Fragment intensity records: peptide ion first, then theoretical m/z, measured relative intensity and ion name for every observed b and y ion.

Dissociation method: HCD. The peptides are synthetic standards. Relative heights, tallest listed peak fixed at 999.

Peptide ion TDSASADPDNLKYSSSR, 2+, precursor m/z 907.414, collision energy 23
'349.183' '30' = y3+
'436.215' '50' = y4+
'462.183' '40' = b5+
'533.220' '30' = b6+
'583.794' '140' = y10++
'599.278' '100' = y5+
'648.247' '749' = b7+
'720.342' '120' = y13++
'727.373' '100' = y6+
'755.860' '50' = y14++
'799.376' '639' = y15++
'860.327' '50' = b9+
'954.500' '130' = y8+
'1087.454' '40' = b11+
'1166.580' '999' = y10+
'1281.607' '120' = y11+

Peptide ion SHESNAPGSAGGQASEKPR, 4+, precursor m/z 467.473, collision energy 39
'175.119' '170' = y1+
'225.098' '849' = b2+
'272.172' '639' = y2+
'308.674' '100' = y5++
'313.630' '10' = b6++
'344.193' '110' = y6++
'354.141' '509' = b3+
'400.267' '509' = y3+
'408.222' '40' = y7++
'414.546' '60' = y13+++
'436.733' '140' = y8++
'441.173' '190' = b4+
'465.244' '320' = y9++
'500.762' '220' = y10++
'529.309' '290' = y4+
'544.278' '130' = y11++
'555.216' '460' = b5+
'572.789' '230' = y12++
'616.341' '939' = y5+
'621.315' '110' = y13++
'626.253' '629' = b6+
'687.378' '999' = y6+
'815.437' '180' = y7+
'872.458' '280' = y8+
'929.480' '559' = y9+
'1000.517' '140' = y10+
'1087.549' '60' = y11+
'1144.571' '140' = y12+

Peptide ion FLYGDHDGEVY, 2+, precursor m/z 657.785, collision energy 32
'182.081' '999' = y1+
'261.160' '460' = b2+
'281.150' '170' = y2+
'424.223' '20' = b3+
'446.178' '20' = y8++
'517.714' '20' = b9++
'596.271' '20' = b5+
'719.299' '130' = y6+
'733.330' '100' = b6+
'834.326' '30' = y7+
'848.357' '120' = b7+
'891.348' '170' = y8+
'905.379' '110' = b8+
'1034.421' '829' = b9+
'1054.411' '490' = y9+
'1133.490' '160' = b10+
'1167.495' '50' = y10+

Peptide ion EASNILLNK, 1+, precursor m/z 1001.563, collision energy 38
'147.113' '187' = y1+
'201.087' '587' = b2+
'261.156' '986' = y2+
'288.119' '375' = b3+
'374.240' '387' = y3+
'402.162' '924' = b4+
'487.324' '262' = y4+
'515.246' '999' = b5+

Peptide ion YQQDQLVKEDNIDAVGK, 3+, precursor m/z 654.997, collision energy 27
'147.113' '30' = y1+
'204.134' '160' = y2+
'292.129' '350' = b2+
'303.203' '50' = y3+
'374.240' '70' = y4+
'420.188' '30' = b3+
'489.267' '80' = y5+
'535.215' '30' = b4+
'544.783' '190' = y10++
'594.317' '90' = y11++
'602.351' '30' = y6+
'624.299' '20' = b10++
'650.859' '60' = y12++
'663.273' '20' = b5+
'681.320' '20' = b11++
'714.888' '100' = y13++
'716.394' '50' = y7+
'772.402' '240' = y14++
'776.357' '30' = b6+
'795.376' '20' = b13++
'831.421' '60' = y8+
'836.431' '999' = y15++
'875.426' '40' = b7+
'900.460' '130' = y16++
'960.463' '100' = y9+
'1088.558' '80' = y10+
'1187.627' '30' = y11+

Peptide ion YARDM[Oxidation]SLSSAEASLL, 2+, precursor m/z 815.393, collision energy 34
'132.102' '160' = y1+
'235.108' '90' = b2+
'245.186' '709' = y2+
'332.218' '100' = y3+
'391.209' '150' = b3+
'427.197' '290' = b7++
'470.713' '280' = b8++
'506.236' '180' = b4+
'514.229' '330' = b9++
'549.748' '320' = b10++
'614.269' '350' = b11++
'649.788' '110' = b12++
'653.271' '150' = b5+
'693.304' '90' = b13++
'740.303' '320' = b6+
'853.387' '999' = b7+
'940.419' '639' = b8+
'1027.451' '639' = b9+
'1098.488' '939' = b10+
'1227.531' '639' = b11+
'1298.568' '290' = b12+
'1385.600' '320' = b13+

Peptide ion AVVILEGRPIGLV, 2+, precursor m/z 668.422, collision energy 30
'118.086' '70' = y1+
'171.113' '619' = b2+
'231.170' '90' = y2+
'270.181' '989' = b3+
'383.265' '340' = b4+
'468.287' '50' = b9++
'477.293' '40' = y9++
'496.349' '70' = b5+
'498.329' '140' = y5+
'553.340' '40' = b11++
'654.430' '50' = y6+
'711.451' '649' = y7+
'838.515' '210' = b8+
'840.494' '859' = y8+
'953.578' '999' = y9+
'1048.651' '100' = b10+
'1066.662' '529' = y10+
'1105.673' '100' = b11+
'1165.730' '160' = y11+